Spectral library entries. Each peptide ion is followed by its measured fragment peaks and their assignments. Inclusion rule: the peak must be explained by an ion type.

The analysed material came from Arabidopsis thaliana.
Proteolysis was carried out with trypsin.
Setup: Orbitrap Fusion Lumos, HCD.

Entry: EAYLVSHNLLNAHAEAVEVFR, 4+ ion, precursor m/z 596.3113
<peaks>
173.092 = 27 "a2"
175.118 = 15 "y1"
183.076 = 17 "b2-H2O"
201.086 = 15 "b2"
225.098 = 26 "SH internal"
249.159 = 24 "YL-CO internal"
277.154 = 15 "YL internal"
322.187 = 9 "y2"
339.141 = 8 "SHN internal"
346.139 = 20 "b3-H2O"
421.255 = 16 "y3"
459.224 = 20 "b4-H2O"
529.276 = 36 "y9++"
550.298 = 35 "y4"
564.792 = 9 "y10++"
573.969 = 58 "y15+++"
602.980 = 96 "y16+++"
621.816 = 21 "y11++"
636.003 = 100 "y17+++"
649.367 = 16 "y5"
673.697 = 65 "y18+++"
678.358 = 29 "y12++"
720.405 = 34 "y6"
728.053 = 30 "y19+++"
734.899 = 19 "y13++"
735.401 = 22 "y13++ iso1"
783.407 = 9 "y14-NH3++"
791.921 = 68 "y14++"
822.910 = 8 "b15-H2O++"
849.448 = 56 "y7"
858.432 = 12 "b16-H2O++"
860.451 = 20 "y15++"
896.432 = 12 "b8-H2O"
903.966 = 34 "y16++"
920.483 = 71 "y8"
953.501 = 11 "y17++"
1057.545 = 16 "y9"
</peaks>
Certainty: 99%

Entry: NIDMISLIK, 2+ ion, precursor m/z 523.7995
<peaks>
129.102 = 30 "y1-H2O"
130.087 = 23 "y1-NH3"
147.113 = 49 "y1"
200.140 = 100 "a2"
228.135 = 12 "b2"
460.312 = 14 "y4"
573.395 = 9 "y5"
704.439 = 13 "y6"
819.465 = 72 "y7"
</peaks>
Certainty: 99%

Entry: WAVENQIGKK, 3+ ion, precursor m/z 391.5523
<peaks>
129.102 = 100 "y1-H2O"
130.086 = 29 "y1-NH3"
147.113 = 59 "y1"
159.092 = 90 "Imm-W"
230.128 = 15 "a2"
258.123 = 17 "b2"
275.208 = 13 "y2"
332.230 = 56 "y3"
445.313 = 36 "y4"
458.265 = 14 "y8++"
556.347 = 18 "y5-NH3"
687.418 = 20 "y6"
799.434 = 18 "y7-NH3"
816.458 = 39 "y7"
</peaks>
Certainty: 99%

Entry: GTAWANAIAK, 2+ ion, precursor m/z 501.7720
<peaks>
129.102 = 24 "y1-H2O"
130.086 = 5 "y1-NH3"
131.082 = 18 "a2"
141.066 = 26 "b2-H2O"
147.113 = 15 "y1"
159.076 = 26 "b2"
159.092 = 41 "Imm-W"
186.088 = 4 "AN internal"
212.103 = 38 "b3-H2O"
218.150 = 18 "y2"
230.129 = 13 "AW-CO internal"
256.166 = 5 "AIA internal"
257.125 = 12 "ANA internal"
258.124 = 19 "AW internal"
331.234 = 8 "y3"
370.207 = 6 "ANAI internal"
378.706 = 19 "y7-NH3++"
387.219 = 7 "y7++"
402.272 = 8 "y4"
443.204 = 9 "AWAN internal"
492.768 = 6 "precursor-H2O++"
516.315 = 23 "y5"
587.352 = 100 "y6"
773.431 = 54 "y7"
844.468 = 27 "y8"
</peaks>
Certainty: 99%